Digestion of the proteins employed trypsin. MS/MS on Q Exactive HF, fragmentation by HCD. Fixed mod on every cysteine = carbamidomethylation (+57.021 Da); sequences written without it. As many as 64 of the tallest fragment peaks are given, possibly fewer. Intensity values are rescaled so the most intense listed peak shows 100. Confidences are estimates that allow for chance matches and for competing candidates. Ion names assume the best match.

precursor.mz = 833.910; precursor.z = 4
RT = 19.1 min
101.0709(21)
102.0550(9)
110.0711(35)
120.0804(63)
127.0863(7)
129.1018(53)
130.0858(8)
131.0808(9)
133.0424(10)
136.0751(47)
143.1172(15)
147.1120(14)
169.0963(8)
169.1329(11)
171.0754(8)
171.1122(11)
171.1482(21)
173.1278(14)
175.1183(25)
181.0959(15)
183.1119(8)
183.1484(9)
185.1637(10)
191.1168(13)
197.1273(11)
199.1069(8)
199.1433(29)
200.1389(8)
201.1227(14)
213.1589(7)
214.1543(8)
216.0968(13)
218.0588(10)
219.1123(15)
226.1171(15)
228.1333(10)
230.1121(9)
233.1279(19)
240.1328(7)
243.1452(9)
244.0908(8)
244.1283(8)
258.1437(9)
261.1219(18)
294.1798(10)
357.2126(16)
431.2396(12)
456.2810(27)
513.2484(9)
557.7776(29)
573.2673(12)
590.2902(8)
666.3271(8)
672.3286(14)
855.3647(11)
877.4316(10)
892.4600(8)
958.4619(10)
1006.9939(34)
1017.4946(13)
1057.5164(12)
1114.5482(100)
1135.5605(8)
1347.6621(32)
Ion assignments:
ion	m/z
immonium Q	101.0709
immonium E	102.0550
immonium H	110.0711
immonium F	120.0804
y1-H2O	129.1018
y1-NH3	130.0858
immonium C(cam)	133.0424
immonium Y	136.0751
y1	147.1120
a2	191.1168
b2	219.1123
int TGV-H2O	240.1328
int TGV	258.1437
y2	294.1798
int TGVV	357.2126
y3	431.2396
b6-NH3	573.2673
b6	590.2902
b7-NH3	672.3286
y7	892.4600
y15^2	958.4619
y16^2	1006.9939
y17^2	1057.5164
y11	1347.6621
Assignment: FANTGVVGCLTVTPYYNKPTQEGLYQHFK
Confidence in the match: 90%
Modified residues: only the fixed ones; Bond coverage: 10 of 28; Residues whose order the peaks leave open: F1-A2, N3-V6, V7-V12, Y15-K18, P19-E22, G23-Q26